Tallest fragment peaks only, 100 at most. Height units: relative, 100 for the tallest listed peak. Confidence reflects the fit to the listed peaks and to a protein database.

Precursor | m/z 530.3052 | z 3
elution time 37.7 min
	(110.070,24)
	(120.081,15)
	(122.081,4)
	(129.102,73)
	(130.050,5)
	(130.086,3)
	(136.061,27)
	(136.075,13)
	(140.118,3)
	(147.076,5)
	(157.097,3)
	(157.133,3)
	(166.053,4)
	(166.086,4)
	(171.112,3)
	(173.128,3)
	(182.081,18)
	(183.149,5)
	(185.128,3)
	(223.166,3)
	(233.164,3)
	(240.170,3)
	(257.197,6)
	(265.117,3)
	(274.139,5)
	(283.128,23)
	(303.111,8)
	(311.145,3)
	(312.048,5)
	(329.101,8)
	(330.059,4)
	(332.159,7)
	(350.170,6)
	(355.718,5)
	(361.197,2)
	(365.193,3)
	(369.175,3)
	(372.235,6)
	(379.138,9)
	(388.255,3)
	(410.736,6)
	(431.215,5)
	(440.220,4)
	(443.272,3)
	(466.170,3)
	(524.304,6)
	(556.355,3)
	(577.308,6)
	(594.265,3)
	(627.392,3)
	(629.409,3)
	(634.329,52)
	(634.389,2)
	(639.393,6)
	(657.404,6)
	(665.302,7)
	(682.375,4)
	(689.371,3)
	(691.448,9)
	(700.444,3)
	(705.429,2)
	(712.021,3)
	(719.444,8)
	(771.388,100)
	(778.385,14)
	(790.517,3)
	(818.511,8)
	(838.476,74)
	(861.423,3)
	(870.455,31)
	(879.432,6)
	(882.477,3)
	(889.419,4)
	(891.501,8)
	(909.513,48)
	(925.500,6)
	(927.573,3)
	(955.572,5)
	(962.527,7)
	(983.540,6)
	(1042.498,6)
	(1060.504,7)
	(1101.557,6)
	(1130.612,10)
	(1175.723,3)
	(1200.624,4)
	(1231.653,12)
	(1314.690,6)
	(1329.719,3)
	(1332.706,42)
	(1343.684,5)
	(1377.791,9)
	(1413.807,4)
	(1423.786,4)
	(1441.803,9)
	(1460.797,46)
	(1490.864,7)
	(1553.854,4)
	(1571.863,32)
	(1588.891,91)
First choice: KKTTFIVHGFRPTG, probability 99%
Elemental formula: C74H117N21O18
Theoretical neutral mass: 1587.8885 Da
Precursor error: +3.3 ppm
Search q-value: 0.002
Protein match: Lipase member H (LIPH, Q8WWY8)
Residues: 69-82
Taxon: Homo sapiens
Order not shown by the fragments: F10-R11, P12-G14
Peak annotations: {"274.139": "y3+", "577.308": "y5+", "634.329": "y6+", "771.388": "y7+", "870.455": "y8+", "983.540": "y9+", "1130.612": "y10+", "1231.653": "y11+", "1332.706": "y12+", "1460.797": "y13+", "257.197": "b2+", "129.102": "b2++", "719.444": "b6+", "818.511": "b7+", "955.572": "b8+", "1314.690": "y12-H2O+", "240.170": "b2-NH3+", "171.112": "b3-NH3++", "691.448": "a6+", "790.517": "a7+", "927.573": "a8+", "524.304": "precursor-H2O+++", "1588.891": "precursor+", "332.159": "int TTF-H2O", "350.170": "int TTF", "361.197": "int GFR", "110.070": "imm H", "120.081": "imm F"}

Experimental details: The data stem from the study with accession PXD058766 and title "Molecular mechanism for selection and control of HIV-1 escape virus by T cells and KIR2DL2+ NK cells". Species listed for the study: Homo sapiens and Human immunodeficiency virus 1. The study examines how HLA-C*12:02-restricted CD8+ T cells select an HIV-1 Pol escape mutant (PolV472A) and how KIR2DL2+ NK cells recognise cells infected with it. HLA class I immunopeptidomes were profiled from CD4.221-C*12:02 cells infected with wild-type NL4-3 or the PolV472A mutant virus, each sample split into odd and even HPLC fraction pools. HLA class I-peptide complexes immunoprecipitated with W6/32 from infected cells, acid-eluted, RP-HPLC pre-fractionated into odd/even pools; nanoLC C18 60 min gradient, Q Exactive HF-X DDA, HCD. Recorded for this sample: strain: CD4.221-C*12:02; material: B lymphoblastoid cells; treatment: HIV-1 NL4-3 infection; genotype: virus wild type; time: 3 days post infection; extract: HLA class I peptides (W6/32 immunoprecipitation); fraction: odd fraction pool. The samples were not digested with a protease.